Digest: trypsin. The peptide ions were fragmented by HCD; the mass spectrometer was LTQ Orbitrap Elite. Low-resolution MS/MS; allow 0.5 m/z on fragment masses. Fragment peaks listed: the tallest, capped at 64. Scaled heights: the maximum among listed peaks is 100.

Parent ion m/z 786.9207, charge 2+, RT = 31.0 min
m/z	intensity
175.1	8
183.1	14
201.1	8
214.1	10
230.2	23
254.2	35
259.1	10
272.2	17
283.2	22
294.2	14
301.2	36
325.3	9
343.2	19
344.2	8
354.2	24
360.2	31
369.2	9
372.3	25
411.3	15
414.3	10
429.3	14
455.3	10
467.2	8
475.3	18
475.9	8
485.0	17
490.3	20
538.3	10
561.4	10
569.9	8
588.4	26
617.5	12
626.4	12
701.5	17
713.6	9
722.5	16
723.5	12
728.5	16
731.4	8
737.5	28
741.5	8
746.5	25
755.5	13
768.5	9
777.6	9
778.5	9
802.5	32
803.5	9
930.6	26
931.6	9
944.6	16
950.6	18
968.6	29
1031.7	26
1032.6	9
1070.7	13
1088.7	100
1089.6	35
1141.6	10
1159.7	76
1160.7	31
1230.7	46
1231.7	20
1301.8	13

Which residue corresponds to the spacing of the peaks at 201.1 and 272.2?
Observed 71.1, residue mass 71.0, matched to alanine (A).

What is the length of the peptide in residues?
A total of 16 residues.

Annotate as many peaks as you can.
175.1 → y1 +R
360.2 → y3 +NA
475.3 → y4 +D
588.4 → y5 +L
701.5 → y6 +I
802.5 → y7 +T
930.6 → y8 +Q
1031.7 → y9 +T
1088.7 → y10 +G
1159.7 → y11 +A
1230.7 → y12 +A
1301.8 → y13 +A
201.1 → b2 +IS
272.2 → b3 +A
414.3 → b5 +AA
1141.6 → y11-18
183.1 → b2-18
254.2 → b3-18
325.3 → b4-18
968.6 → b11-17
343.2 → b4 or y3-17
1070.7 → y10-18 or a12
803.5 → y7 13C
931.6 → y8 13C
1032.6 → y9 13C
1089.6 → y10 13C
1160.7 → y11 13C
1231.7 → y12 13C

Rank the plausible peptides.
ISAAAAGTQTILDNAR - 0.99